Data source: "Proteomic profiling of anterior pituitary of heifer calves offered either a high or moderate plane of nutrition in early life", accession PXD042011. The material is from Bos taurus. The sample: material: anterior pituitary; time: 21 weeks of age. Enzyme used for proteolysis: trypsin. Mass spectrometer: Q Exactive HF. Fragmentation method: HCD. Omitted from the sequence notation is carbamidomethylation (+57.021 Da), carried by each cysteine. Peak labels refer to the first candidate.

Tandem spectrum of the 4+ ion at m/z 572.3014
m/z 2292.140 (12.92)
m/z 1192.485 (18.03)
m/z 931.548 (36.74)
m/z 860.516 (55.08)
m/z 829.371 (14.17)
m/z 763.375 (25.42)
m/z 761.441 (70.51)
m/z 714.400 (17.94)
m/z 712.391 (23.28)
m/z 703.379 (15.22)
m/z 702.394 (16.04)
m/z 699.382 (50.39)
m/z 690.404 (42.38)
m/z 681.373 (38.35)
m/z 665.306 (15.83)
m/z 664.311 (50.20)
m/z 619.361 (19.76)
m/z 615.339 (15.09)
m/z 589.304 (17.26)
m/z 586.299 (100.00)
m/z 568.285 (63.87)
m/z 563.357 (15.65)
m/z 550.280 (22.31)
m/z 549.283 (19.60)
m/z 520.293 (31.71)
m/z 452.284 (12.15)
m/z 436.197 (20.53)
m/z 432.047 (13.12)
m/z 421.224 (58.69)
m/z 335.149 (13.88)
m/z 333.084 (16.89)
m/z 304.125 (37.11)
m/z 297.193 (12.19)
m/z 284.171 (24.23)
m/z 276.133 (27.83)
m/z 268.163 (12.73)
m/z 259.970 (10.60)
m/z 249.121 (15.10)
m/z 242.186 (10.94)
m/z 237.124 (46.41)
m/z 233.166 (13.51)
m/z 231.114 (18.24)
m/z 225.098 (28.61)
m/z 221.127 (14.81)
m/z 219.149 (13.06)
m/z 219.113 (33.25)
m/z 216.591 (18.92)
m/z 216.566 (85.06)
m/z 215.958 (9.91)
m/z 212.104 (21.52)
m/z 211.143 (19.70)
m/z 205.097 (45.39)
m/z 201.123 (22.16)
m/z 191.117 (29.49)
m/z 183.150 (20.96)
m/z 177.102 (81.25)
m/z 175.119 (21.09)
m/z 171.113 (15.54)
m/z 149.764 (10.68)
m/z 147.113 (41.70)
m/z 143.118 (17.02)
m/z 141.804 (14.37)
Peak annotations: {"y1 +K": 147.113, "y2 +H": 284.171, "y3 +H": 421.224, "y4 +V": 520.293, "y5 +V": 619.361, "y6 +A": 690.404, "y7 +A": 761.441, "y8 +V": 860.516, "y9 +A": 931.548, "b2 +HS": 225.098, "b5 +ITF": 586.299, "b6 +L": 699.382, "b15^2": 763.375, "b5-H2O": 568.285, "b6-H2O": 681.373, "AV-CO internal": 143.118, "AV internal": 171.113, "PL-CO internal": 183.150, "SI internal": 201.123, "PL internal": 211.143, "GGP internal": 212.104, "GPL internal": 268.163, "CGD internal": 333.084, "PLAVA internal": 452.284}
Best hit: HSITFLCGDGGPLAVAAVVHHK [99%]
Mods: only the fixed ones; Chemical formula: C102H160N30O28S; Calculated mass: 2285.1739 Da; Precursor mass error: +1.1 ppm; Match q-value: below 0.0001; Source protein: Glutathione S-transferase LANCL1 (LANCL1, F1MVX2); Residues: 102-123; Precursor neutral mass: 2285.176 Da